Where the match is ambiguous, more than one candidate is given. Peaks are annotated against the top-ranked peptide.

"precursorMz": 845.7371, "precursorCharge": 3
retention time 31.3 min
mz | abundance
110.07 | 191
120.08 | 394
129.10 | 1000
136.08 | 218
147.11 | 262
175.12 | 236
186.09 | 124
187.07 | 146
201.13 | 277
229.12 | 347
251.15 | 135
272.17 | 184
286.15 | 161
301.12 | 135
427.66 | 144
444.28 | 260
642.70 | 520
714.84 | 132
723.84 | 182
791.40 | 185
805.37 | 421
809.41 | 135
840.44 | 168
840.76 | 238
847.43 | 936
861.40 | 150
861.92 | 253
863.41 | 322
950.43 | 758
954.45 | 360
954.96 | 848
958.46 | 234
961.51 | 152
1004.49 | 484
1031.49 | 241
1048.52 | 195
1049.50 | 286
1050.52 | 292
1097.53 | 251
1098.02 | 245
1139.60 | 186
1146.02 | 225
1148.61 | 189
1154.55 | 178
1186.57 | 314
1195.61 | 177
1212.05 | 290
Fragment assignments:
  175.12 y1 +R
  863.41 y7
  950.43 y8 +S
  1049.50 y9 +V
  1186.57 y10 +H
  861.40 y14(2+)
  954.45 y15(2+) +W
  229.12 b2 +ID
  1031.49 b17(2+)
  958.46 b16-NH3(2+)
  201.13 a2
  301.12 int. NGE
  110.07 imm. H
  136.08 imm. Y
Call: IDNGEVWLYQMHVSPYEQGNR - 90%
Formula: C112H163N31O35S
Monoisotopic mass: 2534.1649 Da
Bond coverage: 9 of 20
Protein: SsrA-binding protein (smpB, A0A8S0Y1M9)
Organism: Acididesulfobacillus acetoxydans
Neutral mass: 2534.189 Da
Order not shown by the fragments: I1-D2, N3-V6, L8-M11, P15-E17, Q18-N20

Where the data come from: The biological source of the sample is Acididesulfobacillus acetoxydans. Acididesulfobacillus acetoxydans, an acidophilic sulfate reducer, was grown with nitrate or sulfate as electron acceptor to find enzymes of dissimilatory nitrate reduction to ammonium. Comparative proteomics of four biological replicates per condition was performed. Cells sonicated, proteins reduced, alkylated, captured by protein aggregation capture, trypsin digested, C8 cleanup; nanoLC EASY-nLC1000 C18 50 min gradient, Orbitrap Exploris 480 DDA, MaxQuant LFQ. Conditions of this sample: strain: DSM 29876; material: cells; medium: anoxic basal medium with glycerol and yeast extract; time: mid-exponential phase; treatment: nitrate as electron acceptor (20 mM nitrate). The enzyme used for digestion was trypsin. Recorded with HCD fragmentation (instrument: Orbitrap Exploris 480).